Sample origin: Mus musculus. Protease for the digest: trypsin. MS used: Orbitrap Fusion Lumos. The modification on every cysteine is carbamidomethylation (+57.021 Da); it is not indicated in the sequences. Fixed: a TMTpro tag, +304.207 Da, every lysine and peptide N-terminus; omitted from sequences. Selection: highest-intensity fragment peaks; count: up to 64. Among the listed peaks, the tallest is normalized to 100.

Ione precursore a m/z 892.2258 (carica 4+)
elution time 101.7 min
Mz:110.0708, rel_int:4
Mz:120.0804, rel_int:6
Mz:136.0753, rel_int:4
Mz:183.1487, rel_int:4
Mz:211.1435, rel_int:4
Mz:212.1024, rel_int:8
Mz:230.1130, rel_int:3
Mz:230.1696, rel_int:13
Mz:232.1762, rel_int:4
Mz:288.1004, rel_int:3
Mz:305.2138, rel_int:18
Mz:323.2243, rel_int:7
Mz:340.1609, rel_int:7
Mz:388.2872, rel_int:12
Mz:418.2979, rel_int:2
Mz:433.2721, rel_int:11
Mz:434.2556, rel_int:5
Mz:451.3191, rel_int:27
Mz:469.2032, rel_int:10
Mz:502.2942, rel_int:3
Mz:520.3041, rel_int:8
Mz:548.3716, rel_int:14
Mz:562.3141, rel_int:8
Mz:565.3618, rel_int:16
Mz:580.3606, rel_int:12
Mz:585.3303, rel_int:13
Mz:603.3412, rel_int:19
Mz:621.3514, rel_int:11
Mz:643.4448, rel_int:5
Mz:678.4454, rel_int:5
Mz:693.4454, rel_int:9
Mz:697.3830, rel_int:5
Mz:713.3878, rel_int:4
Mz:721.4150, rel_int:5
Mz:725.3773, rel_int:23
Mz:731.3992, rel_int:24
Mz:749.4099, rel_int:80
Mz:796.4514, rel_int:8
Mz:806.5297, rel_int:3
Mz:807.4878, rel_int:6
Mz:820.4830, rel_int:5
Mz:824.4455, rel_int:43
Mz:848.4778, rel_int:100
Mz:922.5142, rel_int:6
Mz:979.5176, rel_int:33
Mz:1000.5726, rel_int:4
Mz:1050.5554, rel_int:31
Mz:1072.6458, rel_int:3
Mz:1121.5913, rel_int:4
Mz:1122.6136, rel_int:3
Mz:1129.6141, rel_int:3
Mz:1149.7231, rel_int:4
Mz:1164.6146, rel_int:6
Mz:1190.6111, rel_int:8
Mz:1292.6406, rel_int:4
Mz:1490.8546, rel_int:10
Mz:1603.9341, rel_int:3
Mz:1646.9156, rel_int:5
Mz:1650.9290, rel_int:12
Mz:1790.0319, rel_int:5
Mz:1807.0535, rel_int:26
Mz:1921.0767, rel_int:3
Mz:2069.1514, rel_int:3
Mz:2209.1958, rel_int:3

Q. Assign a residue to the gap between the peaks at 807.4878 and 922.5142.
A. The distance between the peaks is 115.0264, which fits the residue mass of aspartate (D), 115.0269.

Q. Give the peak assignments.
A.
- y1, 451.3191
- y2, 565.3618
- y3, 678.4454
- y4, 807.4878
- y5, 922.5142
- y7, 1164.6146
- y10, 1807.0535
- y12, 2069.1514
- b1, 433.2721
- b2, 520.3041
- b3, 621.3514
- b4, 749.4099
- b5, 848.4778
- b6, 979.5176
- b7, 1050.5554
- b8, 1121.5913
- y10-NH3, 1790.0319
- y14-H2O, 2209.1958
- b2-H2O, 502.2942
- b3-H2O, 603.3412
- b4-H2O, 731.3992
- b9-H2O, 1190.6111
- a4, 721.4150
- a5, 820.4830
- PL-CO internal, 183.1487
- PL internal, 211.1435
- TQ-H2O internal, 212.1024
- TQ internal, 230.1130
- PLK internal, 643.4448
- PLKNQD internal, 1000.5726
- immonium F, 120.0804
- whole tag, 305.2138

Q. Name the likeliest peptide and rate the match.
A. QSTQVMAASMSAFDPLKNQDEINK
ID confidence: confident

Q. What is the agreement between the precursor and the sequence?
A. Referenced to the computed m/z of 892.2257, the error is +0.1 ppm.

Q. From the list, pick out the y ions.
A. y1, y2, y3, y4, y5, y7, y10 and y12.

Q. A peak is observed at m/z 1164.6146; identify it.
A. m/z 1164.6146 corresponds to y7, i.e. the last 7 residues (NQDEINK), charge 1+.

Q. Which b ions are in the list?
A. b1, b2, b3, b4, b5, b6, b7 and b8.